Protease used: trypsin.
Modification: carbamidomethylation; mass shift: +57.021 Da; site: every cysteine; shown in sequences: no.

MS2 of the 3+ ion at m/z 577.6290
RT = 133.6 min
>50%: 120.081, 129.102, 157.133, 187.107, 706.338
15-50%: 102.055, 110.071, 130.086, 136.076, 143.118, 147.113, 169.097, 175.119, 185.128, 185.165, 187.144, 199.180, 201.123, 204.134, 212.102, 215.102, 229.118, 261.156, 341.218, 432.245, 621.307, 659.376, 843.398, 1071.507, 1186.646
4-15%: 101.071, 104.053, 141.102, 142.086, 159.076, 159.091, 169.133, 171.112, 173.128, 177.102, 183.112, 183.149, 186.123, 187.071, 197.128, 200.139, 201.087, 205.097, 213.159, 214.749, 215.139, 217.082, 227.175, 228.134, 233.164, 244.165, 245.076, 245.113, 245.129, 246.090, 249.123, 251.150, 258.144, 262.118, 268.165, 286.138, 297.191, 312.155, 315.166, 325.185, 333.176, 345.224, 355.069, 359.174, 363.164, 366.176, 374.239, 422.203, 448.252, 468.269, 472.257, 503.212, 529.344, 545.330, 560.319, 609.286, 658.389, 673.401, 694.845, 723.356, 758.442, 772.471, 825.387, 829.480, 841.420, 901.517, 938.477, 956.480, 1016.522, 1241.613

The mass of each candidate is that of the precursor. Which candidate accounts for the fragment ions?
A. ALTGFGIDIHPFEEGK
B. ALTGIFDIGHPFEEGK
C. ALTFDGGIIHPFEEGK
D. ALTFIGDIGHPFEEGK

Option A, ALTGFGIDIHPFEEGK.

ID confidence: very high
Explained peaks: y1 at 147.113; y2 at 204.134; y3 at 333.176; y5 at 609.286; y6 at 706.338; y7 at 843.398; y7^2+ at 422.203; y8 at 956.480; y9 at 1071.507; y11 at 1241.613; y11^2+ at 621.307; y12^2+ at 694.845; y13^2+ at 723.356; b2 at 185.128; y1-H2O at 129.102; y1-NH3 at 130.086; y2-H2O at 186.123; y2-NH3 at 187.107; y3-H2O at 315.166; y7-H2O at 825.387; y8-H2O at 938.477; b3-H2O at 268.165; b4-H2O at 325.185; b5-H2O at 472.257; a2 at 157.133; int(GI-CO) at 143.118; int(TG) at 159.076; int(GI) at 171.112; int(GF-CO) at 177.102; int(EG) at 187.071; int(LT-CO) at 187.144; int(LT-H2O) at 197.128; int(ID-CO) at 201.123; int(GF) at 205.097; int(LT) at 215.139; int(ID) at 229.118; int(PF) at 245.129; int(IH) at 251.150; int(GFG) at 262.118; int(GID) at 286.138; int(TGFG) at 363.164; int(DIH) at 366.176; int(PFEE) at 503.212; E immonium at 102.055; H immonium at 110.071; F immonium at 120.081